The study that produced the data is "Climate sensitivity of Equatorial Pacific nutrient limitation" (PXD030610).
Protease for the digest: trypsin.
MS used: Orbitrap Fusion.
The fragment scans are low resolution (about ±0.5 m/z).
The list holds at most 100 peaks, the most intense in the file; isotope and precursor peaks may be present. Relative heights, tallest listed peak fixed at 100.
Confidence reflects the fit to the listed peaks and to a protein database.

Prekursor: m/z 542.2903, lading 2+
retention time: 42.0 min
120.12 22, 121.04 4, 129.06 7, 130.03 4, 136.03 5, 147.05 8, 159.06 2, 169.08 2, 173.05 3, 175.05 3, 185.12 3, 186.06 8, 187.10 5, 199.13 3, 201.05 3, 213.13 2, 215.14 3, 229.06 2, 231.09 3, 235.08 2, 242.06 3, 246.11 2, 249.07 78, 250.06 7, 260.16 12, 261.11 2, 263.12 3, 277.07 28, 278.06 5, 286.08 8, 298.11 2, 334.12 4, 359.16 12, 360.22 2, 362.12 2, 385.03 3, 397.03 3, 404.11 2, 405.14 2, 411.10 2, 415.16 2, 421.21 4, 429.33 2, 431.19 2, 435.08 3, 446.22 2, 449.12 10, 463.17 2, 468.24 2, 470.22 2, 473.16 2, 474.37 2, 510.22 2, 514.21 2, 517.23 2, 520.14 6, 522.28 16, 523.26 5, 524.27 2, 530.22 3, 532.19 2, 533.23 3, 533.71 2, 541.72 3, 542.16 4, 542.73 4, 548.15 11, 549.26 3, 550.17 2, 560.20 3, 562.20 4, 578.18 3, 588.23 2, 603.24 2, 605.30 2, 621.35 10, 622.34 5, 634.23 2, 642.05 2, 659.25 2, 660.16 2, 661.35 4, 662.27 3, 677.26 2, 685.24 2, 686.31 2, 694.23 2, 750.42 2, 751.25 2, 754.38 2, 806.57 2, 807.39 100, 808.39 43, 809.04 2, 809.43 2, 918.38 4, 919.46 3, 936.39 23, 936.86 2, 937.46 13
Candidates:
* FEGEVYVLK, probability 99%
Mods: none
Precursor mass error: +1.1 ppm
Share of listed intensity explained: 59%
Backbone bonds with an ion: 8 of 8
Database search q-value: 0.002
Observed mass: 1082.566 Da
Peaks accounted for: [(147.05, "y1"), (260.16, "y2"), (359.16, "y3"), (522.28, "y4"), (621.35, "y5"), (750.42, "y6"), (807.39, "y7"), (936.39, "y8"), (277.07, "b2"), (334.12, "b3"), (463.17, "b4"), (562.20, "b5"), (937.46, "b8"), (129.06, "y1-18"), (249.07, "a2"), (136.03, "Y immonium"), (360.22, "y3 iso1"), (523.26, "y4 iso1"), (622.34, "y5 iso1"), (808.39, "y7 iso1")]